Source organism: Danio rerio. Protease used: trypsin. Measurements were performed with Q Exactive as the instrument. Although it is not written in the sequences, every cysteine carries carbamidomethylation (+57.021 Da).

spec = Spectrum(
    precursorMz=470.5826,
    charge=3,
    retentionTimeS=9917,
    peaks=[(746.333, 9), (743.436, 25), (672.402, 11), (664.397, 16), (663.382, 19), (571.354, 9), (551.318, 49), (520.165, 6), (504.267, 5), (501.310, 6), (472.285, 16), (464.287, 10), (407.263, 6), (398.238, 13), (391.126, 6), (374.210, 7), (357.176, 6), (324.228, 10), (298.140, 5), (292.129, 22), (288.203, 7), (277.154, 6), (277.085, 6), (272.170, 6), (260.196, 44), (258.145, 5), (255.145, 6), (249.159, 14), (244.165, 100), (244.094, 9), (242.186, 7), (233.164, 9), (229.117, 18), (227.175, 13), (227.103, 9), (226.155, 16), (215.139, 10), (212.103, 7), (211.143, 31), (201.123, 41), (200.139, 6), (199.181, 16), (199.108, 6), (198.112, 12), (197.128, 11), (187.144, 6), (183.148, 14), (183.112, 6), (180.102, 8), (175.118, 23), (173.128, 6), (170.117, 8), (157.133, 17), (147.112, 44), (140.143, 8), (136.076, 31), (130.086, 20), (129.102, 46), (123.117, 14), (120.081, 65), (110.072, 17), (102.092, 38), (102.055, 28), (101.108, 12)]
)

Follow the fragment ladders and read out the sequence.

Precursor m/z 470.5826, charge 3+, neutral mass 1408.726 Da.

Here is the y series, read from the C-terminus and starting from water plus a proton (19.018):
y1 147.112: +128.094 = K
y2 260.196: +113.084 = L/I
y3 407.263: +147.067 = F
y4 464.287: +57.024 = G
y5 551.318: +87.031 = S
y6 664.397: +113.079 = L/I
Intact peptide (MH+) less the final y ion: 745.34 = a gap, left open

b ions read from the N-terminal end; the starting point is a proton (1.007):
b2 227.175: +226.168 = a mass that would fit L/I + L/I
b3 374.210: +147.035 = M(+15.99)
b ion 746.333: +372.123 = a gap, left open

The steps fix (226.168 Da)M[+15.9949](372.123 Da)LSGFLK, where a mass stands for residues that they leave open. Leu and Ile weigh the same, so both are written L.

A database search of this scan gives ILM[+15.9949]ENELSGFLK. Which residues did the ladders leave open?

IL weighs 226.168, for the gap of 226.168.
ENE weighs 372.128, for the gap of 372.123.
Whole peptide: calculated 1408.727 Da, measured 1408.726.

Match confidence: 99%
Fragment matches: imm K = 101.108, imm E = 102.055, imm F = 120.081, y1-18 = 129.102, y1-17 = 130.086, y1 = 147.112, a2 = 199.181, b2 = 227.175, y2-18 = 242.186, internal LSG = 258.145, y2 = 260.196, internal SGF = 292.129, internal NEL = 357.176, b3 = 374.210, internal M[+15.9949]EN = 391.126, y3 = 407.263, y4 = 464.287, y5 = 551.318, y6 = 664.397, b6 = 746.333